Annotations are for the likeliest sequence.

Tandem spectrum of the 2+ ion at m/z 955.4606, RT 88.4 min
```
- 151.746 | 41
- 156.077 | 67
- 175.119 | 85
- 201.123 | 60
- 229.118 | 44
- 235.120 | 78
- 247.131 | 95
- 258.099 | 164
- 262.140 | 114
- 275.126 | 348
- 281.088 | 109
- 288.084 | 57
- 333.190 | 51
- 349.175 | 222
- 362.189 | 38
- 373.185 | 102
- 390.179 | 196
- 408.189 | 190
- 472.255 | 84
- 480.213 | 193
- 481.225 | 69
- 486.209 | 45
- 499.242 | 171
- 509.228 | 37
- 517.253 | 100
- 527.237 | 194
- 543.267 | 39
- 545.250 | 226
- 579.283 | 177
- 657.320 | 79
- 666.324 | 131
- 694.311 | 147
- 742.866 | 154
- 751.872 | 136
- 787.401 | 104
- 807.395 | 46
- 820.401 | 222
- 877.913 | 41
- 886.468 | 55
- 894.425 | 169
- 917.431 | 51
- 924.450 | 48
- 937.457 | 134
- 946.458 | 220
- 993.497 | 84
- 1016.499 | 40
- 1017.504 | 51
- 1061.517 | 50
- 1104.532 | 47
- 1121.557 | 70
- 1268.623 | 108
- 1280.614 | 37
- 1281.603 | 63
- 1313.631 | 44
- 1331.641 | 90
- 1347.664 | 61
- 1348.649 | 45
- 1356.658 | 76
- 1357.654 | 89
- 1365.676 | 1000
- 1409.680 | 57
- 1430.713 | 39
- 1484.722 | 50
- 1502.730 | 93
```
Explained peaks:
m/z 262.140: y_2 +DK
m/z 349.175: y_3 +S
m/z 480.213: y_4 +M
m/z 579.283: y_5 +V
m/z 694.311: y_6 +D
m/z 807.395: y_7 +I
m/z 894.425: y_8 +S
m/z 993.497: y_9 +V
m/z 1121.557: y_10 +Q
m/z 1268.623: y_11 +F
m/z 1365.676: y_12 +P
m/z 1502.730: y_13 +H
m/z 751.872: y_13^2+
m/z 820.401: y_14^2+ +H
m/z 545.250: b_4
m/z 917.431: b_7 +PFQ
m/z 1016.499: b_8 +V
m/z 1331.641: b_11 +SID
m/z 666.324: b_11^2+
m/z 1430.713: b_12 +V
m/z 1104.532: y_10-NH3
m/z 1347.664: y_12-H2O
m/z 1348.649: y_12-NH3
m/z 1484.722: y_13-H2O
m/z 742.866: y_13-H2O^2+
m/z 543.267: b_9-H2O^2+
m/z 1313.631: b_11-H2O
m/z 657.320: b_11-H2O^2+
m/z 946.458: p-H2O^2+
m/z 201.123: internal SI
m/z 229.118: internal ID
m/z 235.120: internal HP
m/z 247.131: internal HH-CO
m/z 275.126: internal HH
m/z 373.185: internal PFQ
m/z 472.255: internal PFQV
m/z 1017.504: b_8 isotope
Interpretation: [Carbamyl]-LNHHPFQVSIDVMSDK, probability 0.80
Precursor neutral mass: 1908.907 Da

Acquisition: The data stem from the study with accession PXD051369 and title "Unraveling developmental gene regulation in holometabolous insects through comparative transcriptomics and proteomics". The sample derives from Bombyx mori. Proteins were subjected to digestion with trypsin. Spectra were recorded on Orbitrap Exploris 480 using HCD fragmentation.